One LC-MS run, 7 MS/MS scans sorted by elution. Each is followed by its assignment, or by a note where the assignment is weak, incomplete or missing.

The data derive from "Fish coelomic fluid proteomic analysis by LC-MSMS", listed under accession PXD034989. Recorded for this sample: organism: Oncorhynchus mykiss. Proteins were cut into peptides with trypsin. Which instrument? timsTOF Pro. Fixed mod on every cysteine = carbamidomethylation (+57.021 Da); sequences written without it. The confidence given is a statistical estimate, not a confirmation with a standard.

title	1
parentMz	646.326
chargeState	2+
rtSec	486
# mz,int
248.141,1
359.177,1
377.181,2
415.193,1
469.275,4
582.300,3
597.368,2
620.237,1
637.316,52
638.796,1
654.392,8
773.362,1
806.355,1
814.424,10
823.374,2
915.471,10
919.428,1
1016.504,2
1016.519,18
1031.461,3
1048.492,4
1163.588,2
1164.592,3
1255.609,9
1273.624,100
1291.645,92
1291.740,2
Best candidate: QFTTCGKPQPK, 0.99
Theoretical neutral mass: 1290.6391 Da | Explained intensity: 64% | Backbone bonds with an ion: 8 of 10
Assigned peaks:
y4 469.275
y5 597.368
y6 654.392
y7 814.424
y8 915.471
y9 1016.519
y10 1163.588
y10^2 582.300
b3 377.181
b7 823.374
b9 1048.492
b7-17 806.355
b9-17 1031.461
a2 248.141
precursor-18^2 637.316
precursor 1291.645
y10 iso1 1164.592

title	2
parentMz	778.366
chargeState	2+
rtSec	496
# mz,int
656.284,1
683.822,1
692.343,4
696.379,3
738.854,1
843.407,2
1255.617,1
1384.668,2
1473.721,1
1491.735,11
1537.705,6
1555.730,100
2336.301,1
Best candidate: GDQGNQLM(+15.99)HQNAVK, 0.90
Theoretical neutral mass: 1554.7209 Da | Explained intensity: 83% | Backbone bonds with an ion: 4 of 13
Assigned peaks:
y6 696.379
y7 843.407
y11 1255.617
y12^2 692.343
y12-17^2 683.822
precursor 1555.730

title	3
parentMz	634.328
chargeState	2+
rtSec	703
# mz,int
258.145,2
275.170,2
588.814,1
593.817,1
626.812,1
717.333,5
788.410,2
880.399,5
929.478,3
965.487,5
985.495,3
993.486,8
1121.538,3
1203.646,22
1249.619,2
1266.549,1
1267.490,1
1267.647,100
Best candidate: RVEAM(+15.99)NYIQK, 0.90
Theoretical neutral mass: 1266.6391 Da | Explained intensity: 79% | Backbone bonds with an ion: 4 of 9
Assigned peaks:
y2 275.170
b6 717.333
b7 880.399
b8 993.486
b9 1121.538
y2-17 258.145
b8-64 929.478
a8 965.487
precursor 1267.647

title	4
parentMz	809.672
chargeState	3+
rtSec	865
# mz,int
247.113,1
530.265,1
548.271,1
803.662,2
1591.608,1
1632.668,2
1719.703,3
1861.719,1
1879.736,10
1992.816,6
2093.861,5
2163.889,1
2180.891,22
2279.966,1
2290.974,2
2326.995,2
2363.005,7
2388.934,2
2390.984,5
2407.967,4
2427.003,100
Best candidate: M(+15.99)VSTLCSGDVCQCSERPCHK, 0.90
Theoretical neutral mass: 2425.9905 Da | Explained intensity: 87% | Backbone bonds with an ion: 7 of 19
Assigned peaks:
y13 1632.668
y14 1719.703
y15 1879.736
y16 1992.816
y17 2093.861
y18 2180.891
y19 2279.966
b2 247.113
b5 548.271
y15-18 1861.719
y18-17 2163.889
b5-18 530.265
precursor-18^3 803.662
precursor 2427.003

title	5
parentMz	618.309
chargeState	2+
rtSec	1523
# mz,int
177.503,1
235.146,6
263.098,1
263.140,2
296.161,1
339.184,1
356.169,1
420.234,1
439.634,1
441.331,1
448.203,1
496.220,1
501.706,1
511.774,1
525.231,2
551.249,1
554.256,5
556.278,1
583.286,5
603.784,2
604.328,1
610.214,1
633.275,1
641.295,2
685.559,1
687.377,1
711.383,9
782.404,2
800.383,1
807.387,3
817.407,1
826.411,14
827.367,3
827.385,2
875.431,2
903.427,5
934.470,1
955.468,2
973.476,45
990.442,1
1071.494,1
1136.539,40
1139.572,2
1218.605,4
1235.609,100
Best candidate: VYFDKYSWK, 0.99
Theoretical neutral mass: 1234.6023 Da | Explained intensity: 82% | Backbone bonds with an ion: 6 of 8
Assigned peaks:
y4 583.286
y5 711.383
y6 826.411
y7 973.476
y8 1136.539
b2 263.140
b4 525.231
b7 903.427
y7-18 955.468
b8-18 1071.494
a2 235.146
a7 875.431
precursor 1235.609

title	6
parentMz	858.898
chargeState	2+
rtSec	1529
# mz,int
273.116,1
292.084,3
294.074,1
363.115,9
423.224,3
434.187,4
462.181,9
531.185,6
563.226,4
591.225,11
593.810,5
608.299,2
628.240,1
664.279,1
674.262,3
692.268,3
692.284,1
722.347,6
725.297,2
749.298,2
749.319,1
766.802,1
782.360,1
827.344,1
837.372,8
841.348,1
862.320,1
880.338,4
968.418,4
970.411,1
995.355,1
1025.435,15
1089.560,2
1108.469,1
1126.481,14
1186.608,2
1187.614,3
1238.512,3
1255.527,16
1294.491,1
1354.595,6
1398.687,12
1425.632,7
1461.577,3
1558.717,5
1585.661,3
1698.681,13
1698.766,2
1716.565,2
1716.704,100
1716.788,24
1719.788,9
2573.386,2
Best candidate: ASCPDPPPITNGDFTK, 0.90
Theoretical neutral mass: 1715.7825 Da | Explained intensity: 18% | Backbone bonds with an ion: 6 of 15
Assigned peaks:
y7 782.360
y10 1089.560
y11 1186.608
y11^2 593.810
y13 1398.687
y14 1558.717
b5 531.185
b6 628.240
b7 725.297
precursor 1716.788
y11 iso1 1187.614

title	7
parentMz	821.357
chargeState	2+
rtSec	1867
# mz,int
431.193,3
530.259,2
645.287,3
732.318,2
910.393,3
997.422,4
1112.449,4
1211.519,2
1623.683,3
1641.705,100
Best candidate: LPSSMEPFSCAQCK, 0.60
Assigned peaks:
y8 997.422
b6 645.287
precursor 1641.705